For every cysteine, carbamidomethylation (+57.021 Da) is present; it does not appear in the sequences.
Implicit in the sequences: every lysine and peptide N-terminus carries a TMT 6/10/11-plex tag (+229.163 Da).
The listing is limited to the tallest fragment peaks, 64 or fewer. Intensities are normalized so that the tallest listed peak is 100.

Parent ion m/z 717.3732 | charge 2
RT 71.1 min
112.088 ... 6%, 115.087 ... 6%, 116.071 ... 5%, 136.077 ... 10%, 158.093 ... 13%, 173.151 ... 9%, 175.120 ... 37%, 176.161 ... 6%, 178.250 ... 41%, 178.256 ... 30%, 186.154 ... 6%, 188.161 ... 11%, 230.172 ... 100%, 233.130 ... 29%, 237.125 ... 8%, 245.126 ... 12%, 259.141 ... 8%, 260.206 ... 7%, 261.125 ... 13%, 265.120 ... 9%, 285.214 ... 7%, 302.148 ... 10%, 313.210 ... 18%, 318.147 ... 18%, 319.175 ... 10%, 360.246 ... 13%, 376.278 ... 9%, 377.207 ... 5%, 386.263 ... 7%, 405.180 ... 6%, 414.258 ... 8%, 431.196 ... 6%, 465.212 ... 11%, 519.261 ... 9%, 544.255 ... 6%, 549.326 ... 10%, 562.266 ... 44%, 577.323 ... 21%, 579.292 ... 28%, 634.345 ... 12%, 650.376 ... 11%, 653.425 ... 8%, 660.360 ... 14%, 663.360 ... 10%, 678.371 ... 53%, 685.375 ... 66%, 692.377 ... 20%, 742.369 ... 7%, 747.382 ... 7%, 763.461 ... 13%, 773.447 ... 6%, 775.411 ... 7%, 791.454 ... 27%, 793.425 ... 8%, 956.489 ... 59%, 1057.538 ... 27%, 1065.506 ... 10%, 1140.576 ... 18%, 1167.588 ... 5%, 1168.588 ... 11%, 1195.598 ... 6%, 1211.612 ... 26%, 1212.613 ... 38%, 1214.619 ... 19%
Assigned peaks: y1 +R (175.12), y3 +GS (319.18), y5 +PY (579.29), y6 +I (692.38), y7 +T (793.43), y8 +Y (956.49), y9 +T (1057.54), b1 +M(+15.99) (377.21), b4 +TYT (742.37), y1-NH3 (158.09), y2-NH3 (245.13), y3-NH3 (302.15), y4-NH3 (465.21), y5-NH3 (562.27), y7-H2O (775.41), b2-CH4SO (414.26), b3-CH4SO (577.32), b4-CH4SO (678.37), b5-CH4SO (791.45), prec-CH4SO++ (685.38), internal PYG (318.15), internal PYGS (405.18), imm. R-NH3 (112.09), imm. Y (136.08), tag ion (230.17)
Rank 1: M(+15.99)TYTIPYGSR (confidence 0.99)
Calculated monoisotopic mass: 1432.7223 Da
Precursor error: +6.6 ppm
Backbone bonds with an ion: 7 of 9
From protein: DNA-directed RNA polymerase subunit beta' (rpoC, Q250N9)
Protein's organism: Desulfitobacterium hafniense
Residues the ladder does not order: P6-Y7, G8-S9

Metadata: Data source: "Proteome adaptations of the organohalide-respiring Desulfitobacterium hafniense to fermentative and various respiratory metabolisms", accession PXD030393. The sample was obtained from Desulfitobacterium hafniense DCB-2. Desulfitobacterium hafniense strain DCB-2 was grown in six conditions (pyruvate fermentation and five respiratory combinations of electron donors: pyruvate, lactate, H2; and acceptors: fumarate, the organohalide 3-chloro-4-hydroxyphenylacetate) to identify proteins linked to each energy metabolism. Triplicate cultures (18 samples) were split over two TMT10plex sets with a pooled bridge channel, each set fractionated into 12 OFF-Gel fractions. Sample conditions: strain: DCB-2; material: cells; extract: OFF-Gel peptide fraction; fraction: 12. Cleavage enzyme: trypsin. Acquired on Orbitrap Fusion Lumos with HCD.